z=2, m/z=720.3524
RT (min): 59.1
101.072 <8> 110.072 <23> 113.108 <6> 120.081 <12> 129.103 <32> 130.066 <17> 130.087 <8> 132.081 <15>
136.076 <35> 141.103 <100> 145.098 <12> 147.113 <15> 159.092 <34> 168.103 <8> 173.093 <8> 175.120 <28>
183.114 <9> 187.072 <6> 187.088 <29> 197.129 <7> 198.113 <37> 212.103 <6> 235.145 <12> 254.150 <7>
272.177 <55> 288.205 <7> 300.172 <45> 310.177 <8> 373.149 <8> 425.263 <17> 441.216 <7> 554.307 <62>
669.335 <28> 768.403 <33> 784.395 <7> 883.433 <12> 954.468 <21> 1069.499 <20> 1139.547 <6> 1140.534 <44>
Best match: LWADADVN[Deamidated]EHLR (confidence 99%)
Modifications: deamidation on N8
Formula: C63H94N18O21
Theoretical neutral mass: 1438.6841 Da
Precursor mass error: +4.3 ppm
Share of listed intensity explained: 51%
Bond coverage: 10 of 11
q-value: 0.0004
What each peak is: imm H at 110.07 | imm W at 159.09 | y1 at 175.12 | int(AD) at 187.07 | a2 at 272.18 | y2 at 288.21 | b2 at 300.17 | y3 at 425.26 | y4 at 554.31 | y5 at 669.34 | y6 at 768.40 | y7 at 883.43 | y8 at 954.47 | y9 at 1069.50 | y10 at 1140.53

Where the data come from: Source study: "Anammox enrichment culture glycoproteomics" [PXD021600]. The study's record names Candidatus Kuenenia stuttgartensis and Candidatus Brocadia sapporoensis. Proteins were proteolysed with trypsin. The mass spectrometer used was Q Exactive, with HCD as the fragmentation method.